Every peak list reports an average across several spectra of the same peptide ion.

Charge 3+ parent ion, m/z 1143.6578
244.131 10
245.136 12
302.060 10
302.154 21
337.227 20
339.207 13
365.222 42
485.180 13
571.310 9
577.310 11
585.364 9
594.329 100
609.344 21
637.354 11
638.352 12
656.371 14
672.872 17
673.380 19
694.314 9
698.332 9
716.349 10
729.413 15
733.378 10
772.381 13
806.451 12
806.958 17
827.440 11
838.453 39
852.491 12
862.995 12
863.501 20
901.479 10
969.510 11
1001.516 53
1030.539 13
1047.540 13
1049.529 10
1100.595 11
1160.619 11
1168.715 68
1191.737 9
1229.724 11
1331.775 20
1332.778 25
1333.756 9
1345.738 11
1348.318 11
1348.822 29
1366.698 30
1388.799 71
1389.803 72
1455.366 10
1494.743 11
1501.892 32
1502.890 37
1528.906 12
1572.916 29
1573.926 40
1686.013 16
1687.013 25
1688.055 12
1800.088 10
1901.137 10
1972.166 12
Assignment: LMGAFNVSN[+0.9840]LLLALATLLALGYPLADLLKTAAR
How sure: 85%
Mods: deamidation on N9
Backbone bonds with an ion: 12 of 32
Stretches of unproven order: L1-M2, N6-V7, S8-A13, L14-L17, P23-R33
Fragment assignments:
m/z 1168.72: y11
m/z 1331.78: y12
m/z 1388.80: y13
m/z 1501.89: y14
m/z 1572.92: y15
m/z 1686.01: y16
m/z 1348.82: y26(2+)
m/z 1455.37: y28(2+)
m/z 1528.91: y29(2+)
m/z 245.14: b2
m/z 302.15: b3
m/z 733.38: b7
m/z 1345.74: b13
m/z 716.35: b7-NH3
m/z 244.13: internal-TAA
m/z 1332.78: y12 M+1
m/z 1389.80: y13 M+1
m/z 1502.89: y14 M+1
m/z 1573.93: y15 M+1
m/z 1687.01: y16 M+1

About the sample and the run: The material is from Escherichia coli. Fragmentation type: HCD.